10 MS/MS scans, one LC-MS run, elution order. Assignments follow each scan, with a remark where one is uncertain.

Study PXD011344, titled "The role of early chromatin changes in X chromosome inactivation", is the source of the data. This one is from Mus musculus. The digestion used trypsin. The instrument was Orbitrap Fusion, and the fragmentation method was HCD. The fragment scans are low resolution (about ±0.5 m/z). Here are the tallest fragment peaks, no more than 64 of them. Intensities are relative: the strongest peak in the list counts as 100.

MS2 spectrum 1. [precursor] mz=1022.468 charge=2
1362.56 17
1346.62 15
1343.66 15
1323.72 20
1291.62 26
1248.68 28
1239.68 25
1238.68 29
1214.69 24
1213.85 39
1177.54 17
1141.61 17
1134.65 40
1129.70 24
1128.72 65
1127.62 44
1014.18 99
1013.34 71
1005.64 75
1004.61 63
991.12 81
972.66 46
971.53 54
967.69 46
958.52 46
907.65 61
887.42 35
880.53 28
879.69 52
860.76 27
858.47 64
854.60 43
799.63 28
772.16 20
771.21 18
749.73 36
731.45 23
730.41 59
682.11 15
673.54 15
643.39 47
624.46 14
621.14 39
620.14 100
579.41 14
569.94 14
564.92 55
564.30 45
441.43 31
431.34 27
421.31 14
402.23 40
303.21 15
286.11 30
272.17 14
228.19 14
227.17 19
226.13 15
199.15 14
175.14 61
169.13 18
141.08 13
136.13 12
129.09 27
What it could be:
  VADYCENNYIQSPDKQR picked at isotope +1 (prob. 99%)
Formula: C86H131N25O31S
Monoisotopic mass: 2041.9164 Da
Protein match: Abl interactor 2 (Abi2, P62484)
Peak annotations:
1362.56 17 <y11>
1346.62 15 <unknown>
1343.66 15 <unknown>
1323.72 20 <unknown>
1291.62 26 <unknown>
1248.68 28 <y10>
1239.68 25 <unknown>
1238.68 29 <unknown>
1214.69 24 <unknown>
1213.85 39 <unknown>
1177.54 17 <unknown>
1141.61 17 <unknown>
1134.65 40 <y9>
1129.70 24 <unknown>
1128.72 65 <unknown>
1127.62 44 <unknown>
1014.18 99 <unknown>
1013.34 71 <precursor-18^2+>
1005.64 75 <unknown>
1004.61 63 <unknown>
991.12 81 <unknown>
972.66 46 <unknown>
971.53 54 <y8>
967.69 46 <unknown>
958.52 46 <unknown>
907.65 61 <unknown>
887.42 35 <unknown>
880.53 28 <unknown>
879.69 52 <y14^2+>
860.76 27 <unknown>
858.47 64 <y7>
854.60 43 <unknown>
799.63 28 <unknown>
772.16 20 <unknown>
771.21 18 <unknown>
749.73 36 <unknown>
731.45 23 <y6 iso1>
730.41 59 <y6>
682.11 15 <y11^2+>
673.54 15 <unknown>
643.39 47 <y5>
624.46 14 <unknown>
621.14 39 <unknown>
620.14 100 <unknown>
579.41 14 <unknown>
569.94 14 <unknown>
564.92 55 <unknown>
564.30 45 <unknown>
441.43 31 <unknown>
431.34 27 <y3>
421.31 14 <a4>
402.23 40 <unknown>
303.21 15 <y2>
286.11 30 <b3>
272.17 14 <unknown>
228.19 14 <unknown>
227.17 19 <unknown>
226.13 15 <unknown>
199.15 14 <unknown>
175.14 61 <y1>
169.13 18 <unknown>
141.08 13 <unknown>
136.13 12 <imm Y>
129.09 27 <unknown>

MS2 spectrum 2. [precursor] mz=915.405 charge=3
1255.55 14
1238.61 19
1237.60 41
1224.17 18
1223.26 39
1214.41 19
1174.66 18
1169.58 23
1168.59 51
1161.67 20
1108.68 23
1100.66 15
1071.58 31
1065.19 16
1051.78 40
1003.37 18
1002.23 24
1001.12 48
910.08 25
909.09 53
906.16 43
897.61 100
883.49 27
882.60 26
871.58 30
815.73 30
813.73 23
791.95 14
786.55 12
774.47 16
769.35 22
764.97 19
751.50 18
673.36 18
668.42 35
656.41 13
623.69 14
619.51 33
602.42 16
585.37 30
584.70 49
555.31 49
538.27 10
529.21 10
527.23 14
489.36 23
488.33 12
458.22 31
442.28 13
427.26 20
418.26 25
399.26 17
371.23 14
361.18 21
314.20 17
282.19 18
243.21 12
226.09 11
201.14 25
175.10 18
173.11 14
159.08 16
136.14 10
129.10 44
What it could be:
  LSVDNNTSATDY[+79.9663]KSPPAENSDSPVR (prob. 70%)
  LSVDNNTSATDYKS[+79.9663]PPAENSDSPVR (prob. 25%)
The doubt is over which residue is modified.
Protein match: Supervillin (Svil, Q8K4L3)
Peak annotations (first sequence):
1255.55 14 <y12>
1238.61 19 <unknown>
1237.60 41 <unknown>
1224.17 18 <unknown>
1223.26 39 <y22^2+>
1214.41 19 <unknown>
1174.66 18 <unknown>
1169.58 23 <y11 iso1>
1168.59 51 <y11>
1161.67 20 <unknown>
1108.68 23 <y20^2+>
1100.66 15 <unknown>
1071.58 31 <y10>
1065.19 16 <unknown>
1051.78 40 <y19^2+>
1003.37 18 <unknown>
1002.23 24 <unknown>
1001.12 48 <y18^2+>
910.08 25 <unknown>
909.09 53 <unknown>
906.16 43 <unknown>
897.61 100 <unknown>
883.49 27 <unknown>
882.60 26 <unknown>
871.58 30 <y15^2+>
815.73 30 <unknown>
813.73 23 <unknown>
791.95 14 <unknown>
786.55 12 <unknown>
774.47 16 <y7>
769.35 22 <unknown>
764.97 19 <unknown>
751.50 18 <unknown>
673.36 18 <unknown>
668.42 35 <unknown>
656.41 13 <unknown>
623.69 14 <unknown>
619.51 33 <unknown>
602.42 16 <unknown>
585.37 30 <unknown>
584.70 49 <unknown>
555.31 49 <unknown>
538.27 10 <unknown>
529.21 10 <b5>
527.23 14 <unknown>
489.36 23 <unknown>
488.33 12 <unknown>
458.22 31 <y4>
442.28 13 <unknown>
427.26 20 <unknown>
418.26 25 <unknown>
399.26 17 <unknown>
371.23 14 <y3>
361.18 21 <unknown>
314.20 17 <unknown>
282.19 18 <b3-18>
243.21 12 <unknown>
226.09 11 <unknown>
201.14 25 <b2>
175.10 18 <y1>
173.11 14 <a2>
159.08 16 <unknown>
136.14 10 <unknown>
129.10 44 <unknown>

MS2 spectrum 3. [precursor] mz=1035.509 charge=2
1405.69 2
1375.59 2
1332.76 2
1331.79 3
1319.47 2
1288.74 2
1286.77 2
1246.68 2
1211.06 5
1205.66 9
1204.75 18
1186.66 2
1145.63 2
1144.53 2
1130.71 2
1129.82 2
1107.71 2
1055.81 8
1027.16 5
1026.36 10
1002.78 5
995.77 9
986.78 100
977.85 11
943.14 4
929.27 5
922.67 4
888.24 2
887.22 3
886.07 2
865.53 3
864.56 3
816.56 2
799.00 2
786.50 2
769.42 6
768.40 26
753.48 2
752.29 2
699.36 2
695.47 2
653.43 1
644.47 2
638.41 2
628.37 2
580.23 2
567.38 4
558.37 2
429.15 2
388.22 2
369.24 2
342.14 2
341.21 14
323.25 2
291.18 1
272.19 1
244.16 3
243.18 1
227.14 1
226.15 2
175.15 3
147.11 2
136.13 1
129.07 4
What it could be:
  DQLRDAS[+79.9663]PPPAFKPEPPK (prob. 98%)
Formula: C90H141N24O30P
Monoisotopic mass: 2068.9983 Da
Protein match: Tight junction protein 2 (Tjp2, Q9Z0U1)
Peak annotations:
1405.69 2 <b13-98>
1375.59 2 <unknown>
1332.76 2 <unknown>
1331.79 3 <unknown>
1319.47 2 <unknown>
1288.74 2 <unknown>
1286.77 2 <unknown>
1246.68 2 <unknown>
1211.06 5 <unknown>
1205.66 9 <y11 iso1>
1204.75 18 <y11>
1186.66 2 <y11-18>
1145.63 2 <unknown>
1144.53 2 <unknown>
1130.71 2 <unknown>
1129.82 2 <unknown>
1107.71 2 <y10>
1055.81 8 <unknown>
1027.16 5 <unknown>
1026.36 10 <precursor-18^2+>
1002.78 5 <unknown>
995.77 9 <unknown>
986.78 100 <precursor-98^2+>
977.85 11 <y17^2+>
943.14 4 <unknown>
929.27 5 <y17-98^2+>
922.67 4 <unknown>
888.24 2 <unknown>
887.22 3 <unknown>
886.07 2 <unknown>
865.53 3 <unknown>
864.56 3 <unknown>
816.56 2 <b15-98^2+>
799.00 2 <unknown>
786.50 2 <unknown>
769.42 6 <b7-98 iso1>
768.40 26 <b7-98>
753.48 2 <unknown>
752.29 2 <unknown>
699.36 2 <b6>
695.47 2 <y6>
653.43 1 <unknown>
644.47 2 <unknown>
638.41 2 <unknown>
628.37 2 <b5>
580.23 2 <unknown>
567.38 4 <y5>
558.37 2 <unknown>
429.15 2 <unknown>
388.22 2 <unknown>
369.24 2 <unknown>
342.14 2 <unknown>
341.21 14 <y3>
323.25 2 <y3-18>
291.18 1 <unknown>
272.19 1 <unknown>
244.16 3 <unknown>
243.18 1 <unknown>
227.14 1 <unknown>
226.15 2 <unknown>
175.15 3 <unknown>
147.11 2 <unknown>
136.13 1 <unknown>
129.07 4 <y1-18>

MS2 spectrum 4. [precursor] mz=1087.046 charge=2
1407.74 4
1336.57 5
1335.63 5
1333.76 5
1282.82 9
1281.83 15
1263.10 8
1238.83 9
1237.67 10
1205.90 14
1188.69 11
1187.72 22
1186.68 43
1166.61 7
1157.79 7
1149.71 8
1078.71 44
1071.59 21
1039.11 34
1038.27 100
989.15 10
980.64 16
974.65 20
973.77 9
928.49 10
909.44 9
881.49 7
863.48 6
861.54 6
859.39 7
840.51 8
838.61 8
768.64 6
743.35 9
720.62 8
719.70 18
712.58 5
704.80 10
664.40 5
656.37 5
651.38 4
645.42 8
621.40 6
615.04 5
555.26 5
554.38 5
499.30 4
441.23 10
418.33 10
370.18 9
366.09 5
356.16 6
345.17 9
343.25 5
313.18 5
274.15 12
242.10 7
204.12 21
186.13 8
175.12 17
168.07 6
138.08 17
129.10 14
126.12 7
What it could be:
  LKQALNGLSQLTYSSGS[+79.9663]PTK (prob. 75%)
  LKQALNGLSQLTYSS[+79.9663]GSPTK (prob. 15%)
The doubt is over which residue is modified.
Protein match: Uveal autoantigen with coiled-coil domains and ankyrin repeats (Uaca, Q8CGB3)
Peak annotations (first sequence):
1407.74 4 <y14-98>
1336.57 5 <y12 iso1>
1335.63 5 <y12>
1333.76 5 <unknown>
1282.82 9 <unknown>
1281.83 15 <unknown>
1263.10 8 <unknown>
1238.83 9 <y12-98 iso1>
1237.67 10 <y12-98>
1205.90 14 <unknown>
1188.69 11 <unknown>
1187.72 22 <unknown>
1186.68 43 <unknown>
1166.61 7 <b11>
1157.79 7 <unknown>
1149.71 8 <b11-17>
1078.71 44 <unknown>
1071.59 21 <unknown>
1039.11 34 <unknown>
1038.27 100 <precursor-98^2+>
989.15 10 <unknown>
980.64 16 <unknown>
974.65 20 <unknown>
973.77 9 <unknown>
928.49 10 <unknown>
909.44 9 <y9-98>
881.49 7 <unknown>
863.48 6 <unknown>
861.54 6 <unknown>
859.39 7 <unknown>
840.51 8 <unknown>
838.61 8 <b8>
768.64 6 <unknown>
743.35 9 <y7>
720.62 8 <unknown>
719.70 18 <unknown>
712.58 5 <unknown>
704.80 10 <unknown>
664.40 5 <unknown>
656.37 5 <y6>
651.38 4 <b6-17>
645.42 8 <y7-98>
621.40 6 <unknown>
615.04 5 <unknown>
555.26 5 <unknown>
554.38 5 <b5>
499.30 4 <unknown>
441.23 10 <b4>
418.33 10 <unknown>
370.18 9 <b3>
366.09 5 <unknown>
356.16 6 <unknown>
345.17 9 <y3>
343.25 5 <unknown>
313.18 5 <unknown>
274.15 12 <unknown>
242.10 7 <b2>
204.12 21 <unknown>
186.13 8 <unknown>
175.12 17 <unknown>
168.07 6 <unknown>
138.08 17 <unknown>
129.10 14 <y1-18>
126.12 7 <unknown>

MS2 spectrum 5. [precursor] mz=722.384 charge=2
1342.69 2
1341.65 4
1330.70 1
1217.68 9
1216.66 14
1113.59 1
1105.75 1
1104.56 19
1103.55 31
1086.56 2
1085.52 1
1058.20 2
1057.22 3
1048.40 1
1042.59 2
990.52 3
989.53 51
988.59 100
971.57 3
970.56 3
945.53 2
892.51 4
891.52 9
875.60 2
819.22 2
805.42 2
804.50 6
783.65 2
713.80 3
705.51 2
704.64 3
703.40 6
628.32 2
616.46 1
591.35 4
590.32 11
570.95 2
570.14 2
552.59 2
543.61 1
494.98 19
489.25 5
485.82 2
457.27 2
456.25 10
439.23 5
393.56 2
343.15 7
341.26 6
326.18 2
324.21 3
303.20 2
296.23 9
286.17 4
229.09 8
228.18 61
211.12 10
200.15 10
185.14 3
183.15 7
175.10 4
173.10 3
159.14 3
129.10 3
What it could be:
  NILLT[+79.9663]IGSYKNK (prob. 50%)
  NILLTIGS[+79.9663]YKNK (prob. 20%)
  NILLTIGSY[+79.9663]KNK (prob. 20%)
The doubt is over which residue is modified.
Protein match: Multifunctional protein CAD (Cad, B2RQC6)
Peak annotations (first sequence):
1342.69 2 <unknown>
1341.65 4 <unknown>
1330.70 1 <unknown>
1217.68 9 <y10 iso1>
1216.66 14 <y10>
1113.59 1 <unknown>
1105.75 1 <unknown>
1104.56 19 <y9 iso1>
1103.55 31 <y9>
1086.56 2 <unknown>
1085.52 1 <unknown>
1058.20 2 <unknown>
1057.22 3 <unknown>
1048.40 1 <unknown>
1042.59 2 <unknown>
990.52 3 <unknown>
989.53 51 <unknown>
988.59 100 <unknown>
971.57 3 <unknown>
970.56 3 <unknown>
945.53 2 <unknown>
892.51 4 <unknown>
891.52 9 <unknown>
875.60 2 <unknown>
819.22 2 <unknown>
805.42 2 <b7>
804.50 6 <unknown>
783.65 2 <unknown>
713.80 3 <unknown>
705.51 2 <unknown>
704.64 3 <unknown>
703.40 6 <unknown>
628.32 2 <unknown>
616.46 1 <unknown>
591.35 4 <unknown>
590.32 11 <unknown>
570.95 2 <unknown>
570.14 2 <unknown>
552.59 2 <unknown>
543.61 1 <unknown>
494.98 19 <unknown>
489.25 5 <unknown>
485.82 2 <unknown>
457.27 2 <unknown>
456.25 10 <unknown>
439.23 5 <unknown>
393.56 2 <unknown>
343.15 7 <unknown>
341.26 6 <b3>
326.18 2 <unknown>
324.21 3 <b3-17>
303.20 2 <unknown>
296.23 9 <unknown>
286.17 4 <unknown>
229.09 8 <unknown>
228.18 61 <b2>
211.12 10 <b2-17>
200.15 10 <a2>
185.14 3 <unknown>
183.15 7 <unknown>
175.10 4 <unknown>
173.10 3 <unknown>
159.14 3 <unknown>
129.10 3 <y1-18>

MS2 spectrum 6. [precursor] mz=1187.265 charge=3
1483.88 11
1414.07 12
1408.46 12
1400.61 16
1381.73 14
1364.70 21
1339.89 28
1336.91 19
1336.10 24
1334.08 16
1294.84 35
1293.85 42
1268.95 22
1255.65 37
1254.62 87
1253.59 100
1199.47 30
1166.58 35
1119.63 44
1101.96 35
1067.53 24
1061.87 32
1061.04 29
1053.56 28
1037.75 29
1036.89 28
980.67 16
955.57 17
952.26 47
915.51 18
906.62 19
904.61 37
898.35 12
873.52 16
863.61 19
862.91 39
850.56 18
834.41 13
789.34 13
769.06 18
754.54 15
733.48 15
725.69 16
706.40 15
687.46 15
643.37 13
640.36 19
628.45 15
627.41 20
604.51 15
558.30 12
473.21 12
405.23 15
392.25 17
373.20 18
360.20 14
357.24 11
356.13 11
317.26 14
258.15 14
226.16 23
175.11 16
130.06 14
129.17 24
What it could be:
  GISSQPKPPFSVNPVYITYTQPTGPSCAPSPSPR picked at isotope +2 (prob. 85%)
  something unlisted (prob. 15%)
Formula: C160H245N41O49S
Monoisotopic mass: 3556.7661 Da
Protein match: TGF-beta-activated kinase 1 and MAP3K7-binding protein 3 (Tab3, Q571K4)
Peak annotations:
1483.88 11 <unknown>
1414.07 12 <unknown>
1408.46 12 <unknown>
1400.61 16 <unknown>
1381.73 14 <y14>
1364.70 21 <unknown>
1339.89 28 <b13>
1336.91 19 <unknown>
1336.10 24 <unknown>
1334.08 16 <y25^2+>
1294.84 35 <unknown>
1293.85 42 <unknown>
1268.95 22 <unknown>
1255.65 37 <unknown>
1254.62 87 <y13 iso1>
1253.59 100 <y13>
1199.47 30 <unknown>
1166.58 35 <unknown>
1119.63 44 <unknown>
1101.96 35 <unknown>
1067.53 24 <unknown>
1061.87 32 <y20^2+>
1061.04 29 <unknown>
1053.56 28 <unknown>
1037.75 29 <unknown>
1036.89 28 <unknown>
980.67 16 <unknown>
955.57 17 <unknown>
952.26 47 <unknown>
915.51 18 <unknown>
906.62 19 <b17^2+>
904.61 37 <unknown>
898.35 12 <unknown>
873.52 16 <unknown>
863.61 19 <unknown>
862.91 39 <unknown>
850.56 18 <unknown>
834.41 13 <unknown>
789.34 13 <unknown>
769.06 18 <unknown>
754.54 15 <unknown>
733.48 15 <unknown>
725.69 16 <unknown>
706.40 15 <unknown>
687.46 15 <unknown>
643.37 13 <unknown>
640.36 19 <y6>
628.45 15 <unknown>
627.41 20 <y13^2+>
604.51 15 <unknown>
558.30 12 <unknown>
473.21 12 <b5>
405.23 15 <unknown>
392.25 17 <unknown>
373.20 18 <unknown>
360.20 14 <unknown>
357.24 11 <unknown>
356.13 11 <unknown>
317.26 14 <a4>
258.15 14 <b3>
226.16 23 <unknown>
175.11 16 <y1>
130.06 14 <unknown>
129.17 24 <unknown>

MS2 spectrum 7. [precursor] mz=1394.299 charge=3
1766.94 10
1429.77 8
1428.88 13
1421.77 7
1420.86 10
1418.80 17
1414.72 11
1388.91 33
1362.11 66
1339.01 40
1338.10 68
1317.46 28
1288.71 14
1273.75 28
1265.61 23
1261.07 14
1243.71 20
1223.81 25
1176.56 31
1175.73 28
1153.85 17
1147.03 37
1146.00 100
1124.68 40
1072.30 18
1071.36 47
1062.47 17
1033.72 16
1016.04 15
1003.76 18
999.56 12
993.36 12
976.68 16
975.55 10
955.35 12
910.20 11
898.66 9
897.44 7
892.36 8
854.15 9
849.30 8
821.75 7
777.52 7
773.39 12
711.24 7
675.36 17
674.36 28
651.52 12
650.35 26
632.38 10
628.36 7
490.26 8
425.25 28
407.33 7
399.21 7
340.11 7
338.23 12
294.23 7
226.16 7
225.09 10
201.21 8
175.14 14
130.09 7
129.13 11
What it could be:
  LSHSPQPPNLGDPVEHLSETSGDSLEAMS[+79.9663]EGEVPSPFAR (prob. 25%)
  LSHSPQPPNLGDPVEHLS[+79.9663]ETSGDSLEAMSEGEVPSPFAR (prob. 25%)
  LSHSPQPPNLGDPVEHLSETS[+79.9663]GDSLEAMSEGEVPSPFAR (prob. 10%)
  LSHSPQPPNLGDPVEHLSETSGDS[+79.9663]LEAMSEGEVPSPFAR (prob. 10%)
  something unlisted (prob. 30%)
The doubt is over which residue is modified.
Peak annotations (first sequence):
1766.94 10 <unknown>
1429.77 8 <unknown>
1428.88 13 <unknown>
1421.77 7 <unknown>
1420.86 10 <unknown>
1418.80 17 <unknown>
1414.72 11 <unknown>
1388.91 33 <unknown>
1362.11 66 <precursor-98^3+>
1339.01 40 <unknown>
1338.10 68 <unknown>
1317.46 28 <unknown>
1288.71 14 <y12-98>
1273.75 28 <unknown>
1265.61 23 <unknown>
1261.07 14 <unknown>
1243.71 20 <b12>
1223.81 25 <unknown>
1176.56 31 <unknown>
1175.73 28 <unknown>
1153.85 17 <unknown>
1147.03 37 <unknown>
1146.00 100 <y32^3+>
1124.68 40 <unknown>
1072.30 18 <unknown>
1071.36 47 <unknown>
1062.47 17 <unknown>
1033.72 16 <unknown>
1016.04 15 <unknown>
1003.76 18 <unknown>
999.56 12 <unknown>
993.36 12 <unknown>
976.68 16 <unknown>
975.55 10 <unknown>
955.35 12 <unknown>
910.20 11 <b17^2+>
898.66 9 <unknown>
897.44 7 <unknown>
892.36 8 <unknown>
854.15 9 <unknown>
849.30 8 <unknown>
821.75 7 <unknown>
777.52 7 <unknown>
773.39 12 <y7>
711.24 7 <unknown>
675.36 17 <unknown>
674.36 28 <y6>
651.52 12 <b6 iso1>
650.35 26 <b6>
632.38 10 <b6-18>
628.36 7 <y11^2+>
490.26 8 <y4>
425.25 28 <b4>
407.33 7 <b4-18>
399.21 7 <unknown>
340.11 7 <unknown>
338.23 12 <b3>
294.23 7 <unknown>
226.16 7 <unknown>
225.09 10 <unknown>
201.21 8 <b2>
175.14 14 <y1>
130.09 7 <unknown>
129.13 11 <unknown>

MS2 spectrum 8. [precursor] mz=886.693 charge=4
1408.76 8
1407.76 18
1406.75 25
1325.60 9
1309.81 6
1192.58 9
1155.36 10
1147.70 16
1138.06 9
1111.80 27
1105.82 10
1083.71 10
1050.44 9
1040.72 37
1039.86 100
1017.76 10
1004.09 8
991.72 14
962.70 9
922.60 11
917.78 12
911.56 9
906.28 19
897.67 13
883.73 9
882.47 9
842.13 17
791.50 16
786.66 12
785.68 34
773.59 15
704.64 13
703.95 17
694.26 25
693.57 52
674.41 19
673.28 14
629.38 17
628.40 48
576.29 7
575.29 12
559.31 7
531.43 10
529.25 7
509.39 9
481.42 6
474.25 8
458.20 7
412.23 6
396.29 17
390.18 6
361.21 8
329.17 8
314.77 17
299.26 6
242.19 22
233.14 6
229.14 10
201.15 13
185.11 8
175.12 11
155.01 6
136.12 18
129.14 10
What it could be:
  LQSTEFSPSGSEAGSPGLQIYPYEMLVVTNKGR picked at isotope +1 (prob. 50%)
  LQSTEFSPSGSEAGSPGLQ[+0.9840]IYPYEMLVVTNKGR (prob. 35%)
  something unlisted (prob. 15%)
Either deamidation, or the instrument picked a heavier isotope.
Protein match: Isoform 2 of Dematin (Dmtn, Q9WV69-2)
Peak annotations (first sequence):
1408.76 8 <unknown>
1407.76 18 <y12 iso1>
1406.75 25 <y12>
1325.60 9 <unknown>
1309.81 6 <y11>
1192.58 9 <unknown>
1155.36 10 <unknown>
1147.70 16 <unknown>
1138.06 9 <unknown>
1111.80 27 <y20^2+>
1105.82 10 <unknown>
1083.71 10 <unknown>
1050.44 9 <unknown>
1040.72 37 <unknown>
1039.86 100 <y18^2+>
1017.76 10 <y9>
1004.09 8 <unknown>
991.72 14 <unknown>
962.70 9 <y16^2+>
922.60 11 <unknown>
917.78 12 <y26^3+>
911.56 9 <unknown>
906.28 19 <y15^2+>
897.67 13 <unknown>
883.73 9 <unknown>
882.47 9 <unknown>
842.13 17 <y14^2+>
791.50 16 <unknown>
786.66 12 <unknown>
785.68 34 <y13^2+>
773.59 15 <y7>
704.64 13 <unknown>
703.95 17 <y12^2+>
694.26 25 <unknown>
693.57 52 <y18^3+>
674.41 19 <y6>
673.28 14 <unknown>
629.38 17 <unknown>
628.40 48 <unknown>
576.29 7 <unknown>
575.29 12 <y5>
559.31 7 <b5>
531.43 10 <unknown>
529.25 7 <unknown>
509.39 9 <y9^2+>
481.42 6 <unknown>
474.25 8 <y4>
458.20 7 <unknown>
412.23 6 <b4-18>
396.29 17 <unknown>
390.18 6 <unknown>
361.21 8 <unknown>
329.17 8 <b3>
314.77 17 <unknown>
299.26 6 <unknown>
242.19 22 <b2>
233.14 6 <unknown>
229.14 10 <unknown>
201.15 13 <unknown>
185.11 8 <unknown>
175.12 11 <y1>
155.01 6 <unknown>
136.12 18 <imm Y>
129.14 10 <unknown>

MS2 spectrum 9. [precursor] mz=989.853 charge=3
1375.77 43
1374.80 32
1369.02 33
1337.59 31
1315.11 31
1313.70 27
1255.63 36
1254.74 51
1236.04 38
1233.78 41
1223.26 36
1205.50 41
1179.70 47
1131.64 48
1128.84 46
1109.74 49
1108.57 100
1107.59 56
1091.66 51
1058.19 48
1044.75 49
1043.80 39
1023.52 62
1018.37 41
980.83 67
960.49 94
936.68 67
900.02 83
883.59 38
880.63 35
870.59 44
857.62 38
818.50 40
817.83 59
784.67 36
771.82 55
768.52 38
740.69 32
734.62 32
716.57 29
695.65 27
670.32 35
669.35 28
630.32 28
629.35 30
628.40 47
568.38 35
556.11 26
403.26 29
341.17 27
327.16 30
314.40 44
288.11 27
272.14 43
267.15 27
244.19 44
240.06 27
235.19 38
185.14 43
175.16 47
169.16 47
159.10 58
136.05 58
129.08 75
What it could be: unassigned

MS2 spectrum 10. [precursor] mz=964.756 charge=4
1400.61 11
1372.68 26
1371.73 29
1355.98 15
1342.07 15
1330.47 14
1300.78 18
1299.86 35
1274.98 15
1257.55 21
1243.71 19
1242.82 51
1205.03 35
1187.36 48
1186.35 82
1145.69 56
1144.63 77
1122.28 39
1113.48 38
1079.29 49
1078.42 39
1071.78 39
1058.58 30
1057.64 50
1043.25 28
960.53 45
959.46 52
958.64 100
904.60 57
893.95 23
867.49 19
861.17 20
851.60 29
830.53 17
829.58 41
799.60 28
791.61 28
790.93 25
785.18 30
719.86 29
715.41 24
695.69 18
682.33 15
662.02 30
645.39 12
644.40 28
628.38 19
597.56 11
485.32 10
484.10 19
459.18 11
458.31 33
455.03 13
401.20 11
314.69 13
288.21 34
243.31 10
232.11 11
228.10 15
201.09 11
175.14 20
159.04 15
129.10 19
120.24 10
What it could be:
  DSSRHVILGTQQFKPNEFASQINLSVENAWGILR picked at isotope +1 (prob. 98%)
Formula: C171H268N50O52
Monoisotopic mass: 3853.9864 Da
Protein match: Eukaryotic translation initiation factor 3 subunit D (Eif3d, O70194)
Peak annotations:
1400.61 11 <unknown>
1372.68 26 <y12 iso1>
1371.73 29 <y12>
1355.98 15 <unknown>
1342.07 15 <unknown>
1330.47 14 <unknown>
1300.78 18 <unknown>
1299.86 35 <b23^2+>
1274.98 15 <unknown>
1257.55 21 <unknown>
1243.71 19 <unknown>
1242.82 51 <b22^2+>
1205.03 35 <unknown>
1187.36 48 <unknown>
1186.35 82 <b21^2+>
1145.69 56 <y10 iso1>
1144.63 77 <y10>
1122.28 39 <b20^2+>
1113.48 38 <unknown>
1079.29 49 <unknown>
1078.42 39 <b19^2+>
1071.78 39 <unknown>
1058.58 30 <y9 iso1>
1057.64 50 <y9>
1043.25 28 <b18^2+>
960.53 45 <unknown>
959.46 52 <y8 iso1>
958.64 100 <y8>
904.60 57 <b24^3+>
893.95 23 <unknown>
867.49 19 <unknown>
861.17 20 <unknown>
851.60 29 <unknown>
830.53 17 <y7 iso1>
829.58 41 <y7>
799.60 28 <b14^2+>
791.61 28 <unknown>
790.93 25 <unknown>
785.18 30 <unknown>
719.86 29 <unknown>
715.41 24 <y6>
695.69 18 <unknown>
682.33 15 <b6>
662.02 30 <b12^2+>
645.39 12 <y5 iso1>
644.40 28 <y5>
628.38 19 <unknown>
597.56 11 <unknown>
485.32 10 <unknown>
484.10 19 <unknown>
459.18 11 <y4 iso1>
458.31 33 <y4>
455.03 13 <b8^2+>
401.20 11 <y3>
314.69 13 <unknown>
288.21 34 <y2>
243.31 10 <unknown>
232.11 11 <unknown>
228.10 15 <unknown>
201.09 11 <y3^2+>
175.14 20 <y1>
159.04 15 <imm W>
129.10 19 <unknown>
120.24 10 <imm F>